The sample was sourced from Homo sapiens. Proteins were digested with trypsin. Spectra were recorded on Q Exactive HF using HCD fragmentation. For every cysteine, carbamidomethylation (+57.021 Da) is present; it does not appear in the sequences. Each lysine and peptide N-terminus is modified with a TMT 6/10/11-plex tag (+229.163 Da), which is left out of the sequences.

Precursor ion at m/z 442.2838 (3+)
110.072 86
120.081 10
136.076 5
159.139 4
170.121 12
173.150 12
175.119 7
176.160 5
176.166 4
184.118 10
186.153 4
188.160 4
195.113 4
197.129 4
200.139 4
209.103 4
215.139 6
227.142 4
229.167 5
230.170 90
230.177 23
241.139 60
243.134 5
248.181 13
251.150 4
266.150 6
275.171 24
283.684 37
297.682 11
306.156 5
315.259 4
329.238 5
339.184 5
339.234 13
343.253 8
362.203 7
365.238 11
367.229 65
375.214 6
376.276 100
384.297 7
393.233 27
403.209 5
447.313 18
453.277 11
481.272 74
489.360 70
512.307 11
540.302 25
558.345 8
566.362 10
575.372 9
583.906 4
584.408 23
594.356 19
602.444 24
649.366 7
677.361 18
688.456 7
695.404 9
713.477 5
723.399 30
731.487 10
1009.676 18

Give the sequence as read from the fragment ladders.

The precursor ion (m/z 442.2838, charge 3+) has a neutral mass of 1323.830 Da.

y ladder from the C-terminus, baseline water + proton = 19.018:
y1 376.276: +357.258 = K(+229.16)
y2 489.360: +113.084 = L/I
y3 602.444: +113.084 = L/I
y4 731.487: +129.043 = E
From the final y ion to the full peptide (MH+): 593.35 = a gap of unknown composition

Series: b; read from: N-terminus; start: a proton (1.007):
b1 367.229: +366.222 = H with the terminal +229.16
b2 481.272: +114.043 = N
b3 594.356: +113.084 = L/I
b4 723.399: +129.043 = E
Interval from the last b ion to the full peptide (MH+ less H2O): 583.43 = a gap of unknown composition

Match = HNLEIIK, mass (calc.) = 1323.828 Da. Caveat: nothing in these steps tells L from I.

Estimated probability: 99%
Peaks accounted for: 110.07 -> immonium H | 184.12 -> b1++ | 215.14 -> int LE-CO | 230.17 -> cleaved tag | 241.14 -> b2++ | 243.13 -> int LE | 297.68 -> b3++ | 339.23 -> a1 | 362.20 -> b4++ | 367.23 -> b1 | 376.28 -> y1 | 453.28 -> a2 | 481.27 -> b2 | 489.36 -> y2 | 566.36 -> a3 | 594.36 -> b3 | 602.44 -> y3 | 695.40 -> a4 | 713.48 -> y4-H2O | 723.40 -> b4 | 731.49 -> y4